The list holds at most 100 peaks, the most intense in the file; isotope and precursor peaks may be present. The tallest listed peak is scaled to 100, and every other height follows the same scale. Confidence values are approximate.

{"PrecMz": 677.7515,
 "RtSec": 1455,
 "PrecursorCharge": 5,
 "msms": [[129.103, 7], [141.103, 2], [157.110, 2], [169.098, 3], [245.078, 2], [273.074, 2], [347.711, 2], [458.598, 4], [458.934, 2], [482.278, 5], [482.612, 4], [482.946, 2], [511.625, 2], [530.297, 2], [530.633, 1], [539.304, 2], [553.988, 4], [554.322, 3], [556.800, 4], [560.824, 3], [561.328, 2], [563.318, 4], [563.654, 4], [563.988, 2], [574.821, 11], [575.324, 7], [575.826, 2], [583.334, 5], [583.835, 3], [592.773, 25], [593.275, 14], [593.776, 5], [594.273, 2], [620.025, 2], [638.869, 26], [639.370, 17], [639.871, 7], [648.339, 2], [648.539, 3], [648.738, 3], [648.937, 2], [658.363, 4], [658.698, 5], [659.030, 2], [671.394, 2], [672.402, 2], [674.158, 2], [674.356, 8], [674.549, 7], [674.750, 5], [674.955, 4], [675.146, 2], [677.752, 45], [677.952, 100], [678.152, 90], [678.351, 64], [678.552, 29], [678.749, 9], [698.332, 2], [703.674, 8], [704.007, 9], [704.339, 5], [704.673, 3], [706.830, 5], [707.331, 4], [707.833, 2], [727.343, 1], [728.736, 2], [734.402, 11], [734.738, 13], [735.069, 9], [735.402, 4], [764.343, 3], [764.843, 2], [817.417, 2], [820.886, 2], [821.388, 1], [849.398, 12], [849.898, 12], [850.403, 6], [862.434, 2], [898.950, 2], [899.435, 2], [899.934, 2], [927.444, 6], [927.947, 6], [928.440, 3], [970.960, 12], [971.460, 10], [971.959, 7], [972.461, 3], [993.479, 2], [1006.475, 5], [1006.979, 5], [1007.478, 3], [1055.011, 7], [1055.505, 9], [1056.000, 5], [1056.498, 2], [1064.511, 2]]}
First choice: RPAAAARPSGAAAKPASGVGIDLDARDDEFERF, probability 99%
Modified residues: none
Elemental formula: C145H230N46O48
Mass error: +7.1 ppm
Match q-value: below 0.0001
Source protein: Chemotaxis protein (C3Y92_12585, A0A4P6HLF4)
Protein positions: 645-677
Precursor neutral mass: 3383.721 Da
Annotated peaks:
  677.95 p^5 13C
  678.15 p^5 13C2
  678.35 p^5 13C3
  677.75 p^5
  638.87 b14++
  592.77 y9++
  639.37 b14++ 13C
  593.28 y9++ 13C
  734.74 b24+++ 13C
  849.40 y14++
  970.96 y17++
  849.90 y14++ 13C
  574.82 b13++
  734.40 b24+++
  971.46 y17++ 13C
  704.01 y19+++ 13C
  735.07 b24+++ 13C2
  1055.51 y19++ 13C
  703.67 y19+++
  971.96 y17++ 13C2
  575.32 b13++ 13C
  1055.01 y19++
  639.87 b14++ 13C2
  850.40 y14++ 13C2
  927.44 y16++
  927.95 y16++ 13C
  704.34 y19+++ 13C2
  593.78 y9++ 13C2
  482.28 b16+++
  706.83 y11++
  658.70 b22+++ 13C
  1006.98 y18++ 13C
  1056.00 y19++ 13C2
  1006.48 y18++
  658.36 b22+++
  563.65 b19+++ 13C
  482.61 b16+++ 13C
  563.32 b19+++
  458.60 b15+++
  707.33 y11++ 13C
  735.40 b24+++ 13C3
  928.44 y16++ 13C2
  972.46 y17++ 13C3
  1007.48 y18++ 13C2
  764.34 y12++
  169.10 int(PA)
  704.67 y19+++ 13C3
  659.03 b22+++ 13C2
  1056.50 y19++ 13C3
  539.30 b12++
  141.10 int(PA-CO)
  482.95 b16+++ 13C2
  458.93 b15+++ 13C
  530.30 b18+++
  820.89 y13++
  674.16 p-H2O^5
  575.83 b13++ 13C2
  347.71 b7++
  817.42 y23+++
  594.27 y9++ 13C3
  563.99 b19+++ 13C2
  764.84 y12++ 13C
  620.03 b21+++
  245.08 int(DE)
  707.83 y11++ 13C2
  727.34 y5+
  530.63 b18+++ 13C
  821.39 y13++ 13C

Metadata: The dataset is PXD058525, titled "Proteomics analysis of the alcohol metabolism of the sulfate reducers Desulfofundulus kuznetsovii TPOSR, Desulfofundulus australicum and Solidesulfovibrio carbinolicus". Recorded for this sample: material: cells; genotype: wild type; treatment: electron donor: ethanol; dose: 20 mM; medium: sulfate basal medium with cobalt and vitamin B12; time: mid-exponential phase. Peptides were produced with trypsin as the protease. The instrument in this experiment was Orbitrap Exploris 480; ions were fragmented by HCD.